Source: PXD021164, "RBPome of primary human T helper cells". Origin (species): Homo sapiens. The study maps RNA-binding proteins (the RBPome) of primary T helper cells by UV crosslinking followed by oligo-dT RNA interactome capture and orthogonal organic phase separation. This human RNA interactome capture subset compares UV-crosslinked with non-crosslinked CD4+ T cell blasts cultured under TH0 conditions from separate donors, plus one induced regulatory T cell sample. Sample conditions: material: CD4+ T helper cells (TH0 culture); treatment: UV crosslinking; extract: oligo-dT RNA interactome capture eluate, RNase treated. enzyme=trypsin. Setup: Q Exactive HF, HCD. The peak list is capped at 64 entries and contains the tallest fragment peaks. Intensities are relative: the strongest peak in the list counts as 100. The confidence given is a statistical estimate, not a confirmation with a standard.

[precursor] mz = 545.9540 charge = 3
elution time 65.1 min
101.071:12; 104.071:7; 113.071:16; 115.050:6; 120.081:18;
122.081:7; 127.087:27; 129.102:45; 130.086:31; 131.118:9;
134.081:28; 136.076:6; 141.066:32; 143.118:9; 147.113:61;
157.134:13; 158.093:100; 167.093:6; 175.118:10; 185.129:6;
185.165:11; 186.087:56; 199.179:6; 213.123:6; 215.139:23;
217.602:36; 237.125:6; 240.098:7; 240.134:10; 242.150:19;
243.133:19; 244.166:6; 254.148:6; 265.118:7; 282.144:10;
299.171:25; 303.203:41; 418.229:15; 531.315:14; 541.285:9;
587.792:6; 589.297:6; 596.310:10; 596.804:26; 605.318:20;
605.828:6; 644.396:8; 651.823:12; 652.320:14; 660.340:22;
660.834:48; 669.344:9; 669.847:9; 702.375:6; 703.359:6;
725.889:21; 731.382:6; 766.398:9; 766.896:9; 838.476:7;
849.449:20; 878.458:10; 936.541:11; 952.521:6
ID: NALQQENH[+57.0215]IIDGVK
Chance of being right: 0.90
Could also be: none close
PTMs: carbamidomethylation on H8
Formula: C69H114N22O24
Monoisotopic mass: 1634.8376 Da
Precursor mass error: +1.5 ppm
Bond coverage: 11 of 13
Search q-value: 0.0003
Source protein: SRA stem-loop-interacting RNA-binding protein, mitochondrial (SLIRP, Q9GZT3)
Protein positions: 75-88
Taxon: Homo sapiens
Neutral mass: 1634.840 Da
Explained peaks: 101.07: Imm-Q, 129.10: y(1)-H2O, 130.09: y(1)-NH3, 147.11: y(1), 157.13: internal AL-CO, 158.09: a(2), 185.13: internal AL, 186.09: b(2), 242.15: internal LQ, 282.14: b(3)-NH3, 299.17: b(3), 303.20: y(3), 418.23: y(4), 531.32: y(5), 541.29: y(9)++, 596.31: y(10)-H2O++, 596.80: y(10)-NH3++, 605.32: y(10)++, 644.40: y(6), 660.34: y(11)-H2O++, 660.83: y(11)-NH3++, 669.34: y(11)++, 669.85: y(11)++ iso1, 725.89: y(12)++, 838.48: y(7), 952.52: y(8)